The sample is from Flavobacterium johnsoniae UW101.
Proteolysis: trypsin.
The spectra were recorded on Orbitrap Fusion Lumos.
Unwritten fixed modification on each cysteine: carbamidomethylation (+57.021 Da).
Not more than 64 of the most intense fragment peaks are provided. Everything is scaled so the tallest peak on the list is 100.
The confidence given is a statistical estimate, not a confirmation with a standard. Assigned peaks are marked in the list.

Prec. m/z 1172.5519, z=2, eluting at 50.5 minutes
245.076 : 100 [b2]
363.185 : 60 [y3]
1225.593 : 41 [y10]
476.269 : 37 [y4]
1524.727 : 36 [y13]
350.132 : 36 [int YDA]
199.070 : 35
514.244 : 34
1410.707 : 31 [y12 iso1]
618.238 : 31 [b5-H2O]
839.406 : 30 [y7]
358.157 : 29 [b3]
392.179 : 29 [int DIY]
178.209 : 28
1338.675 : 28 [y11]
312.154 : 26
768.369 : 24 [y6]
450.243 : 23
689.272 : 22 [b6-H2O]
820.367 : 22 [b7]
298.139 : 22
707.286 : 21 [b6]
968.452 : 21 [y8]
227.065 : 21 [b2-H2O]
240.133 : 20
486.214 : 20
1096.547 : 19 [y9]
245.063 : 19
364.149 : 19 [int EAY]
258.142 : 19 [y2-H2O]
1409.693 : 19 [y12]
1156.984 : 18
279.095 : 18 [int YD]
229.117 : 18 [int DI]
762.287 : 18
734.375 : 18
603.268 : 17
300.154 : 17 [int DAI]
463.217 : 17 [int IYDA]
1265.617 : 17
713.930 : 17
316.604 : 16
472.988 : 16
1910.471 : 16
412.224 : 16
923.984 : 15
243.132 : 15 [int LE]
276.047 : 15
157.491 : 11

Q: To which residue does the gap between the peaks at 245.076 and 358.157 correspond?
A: That is a gap of 113.081, so it matches leucine or isoleucine (L/I) (residue mass 113.084).

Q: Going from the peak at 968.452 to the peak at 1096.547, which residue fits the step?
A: Spacing 128.095 -> lysine (K), residue mass 128.095.

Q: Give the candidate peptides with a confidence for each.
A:
1. EDIYDAIDALEKEAYEISEK 99%